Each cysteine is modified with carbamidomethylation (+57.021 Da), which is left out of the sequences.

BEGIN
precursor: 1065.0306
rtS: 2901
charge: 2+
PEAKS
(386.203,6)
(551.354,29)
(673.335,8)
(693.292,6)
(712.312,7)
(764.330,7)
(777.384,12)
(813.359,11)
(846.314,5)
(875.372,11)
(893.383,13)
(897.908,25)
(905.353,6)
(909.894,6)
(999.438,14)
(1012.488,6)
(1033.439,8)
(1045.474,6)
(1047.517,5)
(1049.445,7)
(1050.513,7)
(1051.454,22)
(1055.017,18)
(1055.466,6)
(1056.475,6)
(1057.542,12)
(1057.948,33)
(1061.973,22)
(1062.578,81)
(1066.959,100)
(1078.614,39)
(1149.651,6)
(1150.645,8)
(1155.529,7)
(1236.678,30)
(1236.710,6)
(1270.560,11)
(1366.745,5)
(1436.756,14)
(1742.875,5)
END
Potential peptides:
1) VNTACFAESAPLESTPPLPK [high]
Mods: only the fixed ones; Theoretical neutral mass: 2128.0511 Da; Error: -2.1 ppm; Explained intensity: 30%; Observed mass: 2128.047 Da; Stretches of unproven order: V1-A4, C5-F6, P11-T15, P16-K20
Labelled peaks:
b4	386.20
y5	551.35
b6	693.29
b7	764.33
b8-H2O	875.37
b8	893.38
b10-H2O	1033.44
b10	1051.45
y10	1078.61
y11	1149.65
y12	1236.68
y14	1436.76

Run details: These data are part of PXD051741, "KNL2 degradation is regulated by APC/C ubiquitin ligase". The biological source of the sample is Arabidopsis thaliana. enzyme=trypsin. Source instrument: maXis.